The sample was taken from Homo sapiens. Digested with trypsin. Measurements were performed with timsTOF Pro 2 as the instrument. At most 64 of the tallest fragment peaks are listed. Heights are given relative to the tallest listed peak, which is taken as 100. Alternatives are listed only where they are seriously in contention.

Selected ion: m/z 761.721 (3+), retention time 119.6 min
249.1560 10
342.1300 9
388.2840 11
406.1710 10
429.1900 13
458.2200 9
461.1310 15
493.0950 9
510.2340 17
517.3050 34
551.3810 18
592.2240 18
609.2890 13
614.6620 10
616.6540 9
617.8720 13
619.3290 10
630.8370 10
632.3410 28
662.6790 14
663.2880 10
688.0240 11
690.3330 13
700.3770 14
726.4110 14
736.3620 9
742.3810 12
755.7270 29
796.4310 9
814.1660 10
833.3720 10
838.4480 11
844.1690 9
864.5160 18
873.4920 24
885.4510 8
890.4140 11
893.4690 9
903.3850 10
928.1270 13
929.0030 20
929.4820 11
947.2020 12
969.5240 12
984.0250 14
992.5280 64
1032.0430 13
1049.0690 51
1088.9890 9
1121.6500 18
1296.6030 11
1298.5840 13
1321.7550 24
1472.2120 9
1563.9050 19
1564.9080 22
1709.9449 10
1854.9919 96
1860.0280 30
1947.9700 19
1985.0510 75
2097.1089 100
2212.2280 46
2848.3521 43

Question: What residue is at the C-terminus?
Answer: Lysine, i.e. K.

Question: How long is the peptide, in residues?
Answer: The peptide is 19 residues long.

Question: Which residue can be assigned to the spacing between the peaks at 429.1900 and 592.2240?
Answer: The distance between the peaks is 163.0340, which fits the residue mass of methionine (M) with dioxidation, 163.0303.

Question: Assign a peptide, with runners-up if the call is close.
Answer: ADLEM[+31.9898]QIESLKEELAYLKK
Match confidence: probable

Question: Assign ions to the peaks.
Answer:
b4 429.1900
QIES internal 458.2200
b5 592.2240
y10^2 617.8720
parent-18^3 755.7270
b7 833.3720
y7 864.5160
y16-17^2 984.0250
y16^2 992.5280
y17^2 1049.0690
y9 1121.6500
y11 1321.7550
y13 1563.9050
y13 isotope 1564.9080
y15 1854.9919
y17 2097.1089